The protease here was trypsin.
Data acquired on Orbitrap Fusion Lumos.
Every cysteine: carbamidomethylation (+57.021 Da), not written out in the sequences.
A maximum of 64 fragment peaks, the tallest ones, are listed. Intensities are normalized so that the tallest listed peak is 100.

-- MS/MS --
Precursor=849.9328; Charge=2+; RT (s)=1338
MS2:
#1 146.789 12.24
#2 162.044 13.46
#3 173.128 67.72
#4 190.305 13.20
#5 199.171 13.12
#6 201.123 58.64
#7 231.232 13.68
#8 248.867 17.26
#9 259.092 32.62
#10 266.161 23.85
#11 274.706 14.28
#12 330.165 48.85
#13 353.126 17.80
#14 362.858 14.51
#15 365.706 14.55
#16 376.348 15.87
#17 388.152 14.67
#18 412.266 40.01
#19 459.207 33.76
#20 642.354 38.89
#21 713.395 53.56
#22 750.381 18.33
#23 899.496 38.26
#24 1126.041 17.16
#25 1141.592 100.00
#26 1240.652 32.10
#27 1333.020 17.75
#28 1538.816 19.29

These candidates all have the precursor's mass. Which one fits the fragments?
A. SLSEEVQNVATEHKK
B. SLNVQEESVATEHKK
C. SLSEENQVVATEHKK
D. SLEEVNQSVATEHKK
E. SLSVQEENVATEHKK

Option D. Series b and y, matched ions: 4 for A, 5 for B, 4 for C, 9 for D and 4 for E.

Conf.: near certain
Annotated peaks: 173.128 a2 | 201.123 b2 | 259.092 internal EE | 266.161 internal HK | 330.165 b3 | 412.266 y3 | 459.207 b4 | 642.354 y5 | 713.395 y6 | 899.496 y8 | 1141.592 y10 | 1240.652 y11